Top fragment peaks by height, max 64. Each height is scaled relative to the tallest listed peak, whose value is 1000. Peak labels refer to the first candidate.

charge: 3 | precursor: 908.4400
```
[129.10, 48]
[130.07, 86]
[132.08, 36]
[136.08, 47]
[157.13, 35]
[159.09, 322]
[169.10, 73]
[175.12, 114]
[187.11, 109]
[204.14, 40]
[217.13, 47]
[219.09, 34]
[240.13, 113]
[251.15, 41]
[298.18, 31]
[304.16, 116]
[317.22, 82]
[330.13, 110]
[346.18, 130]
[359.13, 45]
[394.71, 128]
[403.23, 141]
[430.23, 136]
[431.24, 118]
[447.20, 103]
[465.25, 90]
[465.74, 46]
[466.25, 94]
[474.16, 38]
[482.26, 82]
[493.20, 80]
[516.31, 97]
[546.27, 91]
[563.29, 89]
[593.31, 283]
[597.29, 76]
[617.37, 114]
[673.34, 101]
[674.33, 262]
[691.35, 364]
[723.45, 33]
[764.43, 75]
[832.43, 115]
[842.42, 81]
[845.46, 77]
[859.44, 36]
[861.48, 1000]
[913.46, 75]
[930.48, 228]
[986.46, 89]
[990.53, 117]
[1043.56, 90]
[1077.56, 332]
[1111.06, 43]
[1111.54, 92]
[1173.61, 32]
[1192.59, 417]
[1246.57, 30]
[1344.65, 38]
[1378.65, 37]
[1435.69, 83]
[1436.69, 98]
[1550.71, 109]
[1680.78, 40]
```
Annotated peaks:
159.09  immonium W
169.10  internal-PA
175.12  y1
219.09  b2-18
240.13  internal-PAA
251.15  internal-HL
304.16  y2
346.18  internal-PFT
359.13  internal-DGW
403.23  y3
431.24  y7^2
447.20  b4-18
465.25  internal-HLDV
474.16  internal-DGWD
482.26  internal-PAALE
516.31  y4
546.27  b5-18
597.29  internal-PAALED
617.37  y5
674.33  b6-18
764.43  y6
842.42  b8-18
861.48  y7
913.46  b9-18
990.53  y8
1077.56  y9
1192.59  y10
1435.69  y12
1436.69  y12 isotope
1550.71  y13
First choice: (ac)-GHLDVQPAALEDGWDSEPFTLVER (prob. 0.99)
PTMs: acetylation on the N-terminus
Theoretical neutral mass: 2722.2875 Da
Precursor error: +3.9 ppm
Backbone bonds with an ion: 12 of 23
Protein match: Cytosolic non-specific dipeptidase (CNDP2, Q96KP4)
Protein's organism: Homo sapiens
Stretches of unproven order: G1-E11, G13-W14

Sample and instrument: Sample organism: Homo sapiens. The technique used to fragment the peptides was HCD.